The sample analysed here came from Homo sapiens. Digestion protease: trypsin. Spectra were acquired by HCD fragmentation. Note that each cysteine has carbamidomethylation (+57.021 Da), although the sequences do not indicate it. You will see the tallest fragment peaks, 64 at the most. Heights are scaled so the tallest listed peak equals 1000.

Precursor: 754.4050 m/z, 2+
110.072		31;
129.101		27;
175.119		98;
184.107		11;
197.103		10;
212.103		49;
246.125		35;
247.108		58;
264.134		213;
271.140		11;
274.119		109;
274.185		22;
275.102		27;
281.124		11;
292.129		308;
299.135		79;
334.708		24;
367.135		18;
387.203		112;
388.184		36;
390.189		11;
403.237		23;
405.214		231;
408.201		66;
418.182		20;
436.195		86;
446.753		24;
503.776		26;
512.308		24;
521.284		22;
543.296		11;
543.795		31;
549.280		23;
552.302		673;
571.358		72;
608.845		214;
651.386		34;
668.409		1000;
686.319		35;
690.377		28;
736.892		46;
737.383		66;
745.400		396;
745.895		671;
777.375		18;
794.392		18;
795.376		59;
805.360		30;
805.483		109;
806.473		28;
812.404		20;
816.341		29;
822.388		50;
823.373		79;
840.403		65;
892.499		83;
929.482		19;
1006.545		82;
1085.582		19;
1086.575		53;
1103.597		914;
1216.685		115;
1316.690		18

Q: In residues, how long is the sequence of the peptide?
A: Residues: 13.

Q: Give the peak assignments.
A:
110.072,imm H
175.119,y1
184.107,int PN-CO
212.103,int PN
264.134,a2
274.119,b2-H2O
274.185,y2
275.102,b2-NH3
281.124,int PNS-H2O
292.129,b2
299.135,int PNS
334.708,y6++
387.203,b3-H2O
388.184,b3-NH3
403.237,y7++
405.214,b3
436.195,int PNSH
446.753,y8++
503.776,y9++
543.296,y10-H2O++
543.795,y10-NH3++
552.302,y10++
571.358,y5
608.845,y11++
651.386,y6-NH3
668.409,y6
686.319,b6-NH3
690.377,y12++
745.400,precursor-H2O++
745.895,precursor-NH3++
812.404,a7
822.388,b7-H2O
823.373,b7-NH3
840.403,b7
892.499,y8
1006.545,y9
1085.582,y10-H2O
1086.575,y10-NH3
1103.597,y10
1216.685,y11

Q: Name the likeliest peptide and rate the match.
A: QYLPNSHPPTVVR
Probability correct: 0.99

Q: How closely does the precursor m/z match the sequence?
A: The expected m/z is 754.4044, making the error +0.8 ppm.

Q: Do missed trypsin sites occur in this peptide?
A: No site was missed.

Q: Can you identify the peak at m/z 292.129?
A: m/z 292.129 is due to b2, that is, the first 2 residues (QY), charge 1+.

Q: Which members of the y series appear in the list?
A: y1, y2, y5, y6, y7, y8, y9, y10, y11 and y12.